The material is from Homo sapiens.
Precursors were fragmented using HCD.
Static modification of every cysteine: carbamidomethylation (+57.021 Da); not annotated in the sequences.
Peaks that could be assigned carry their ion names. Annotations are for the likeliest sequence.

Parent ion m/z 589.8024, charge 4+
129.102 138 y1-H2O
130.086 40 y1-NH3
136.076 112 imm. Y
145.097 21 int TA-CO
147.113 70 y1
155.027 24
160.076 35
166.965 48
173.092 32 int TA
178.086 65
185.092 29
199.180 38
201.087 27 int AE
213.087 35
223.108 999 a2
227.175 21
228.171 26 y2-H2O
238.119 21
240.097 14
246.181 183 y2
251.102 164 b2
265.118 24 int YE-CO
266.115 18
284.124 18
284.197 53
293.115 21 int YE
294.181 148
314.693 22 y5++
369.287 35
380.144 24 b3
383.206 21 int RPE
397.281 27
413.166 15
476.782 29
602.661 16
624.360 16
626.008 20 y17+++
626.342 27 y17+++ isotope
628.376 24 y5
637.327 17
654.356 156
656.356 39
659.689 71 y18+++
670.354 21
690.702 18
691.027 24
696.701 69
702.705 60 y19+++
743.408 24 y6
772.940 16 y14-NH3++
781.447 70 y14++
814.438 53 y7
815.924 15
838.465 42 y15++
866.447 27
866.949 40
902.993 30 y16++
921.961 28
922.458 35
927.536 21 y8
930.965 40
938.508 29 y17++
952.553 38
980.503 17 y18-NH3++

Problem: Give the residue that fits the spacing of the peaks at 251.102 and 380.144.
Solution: Delta = 129.042; match: glutamate (E) (residue mass 129.043).

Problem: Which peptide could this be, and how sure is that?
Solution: SYETAENPRPVGQLADRPEVK
Confidence in the match: high

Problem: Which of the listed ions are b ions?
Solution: b2 and b3.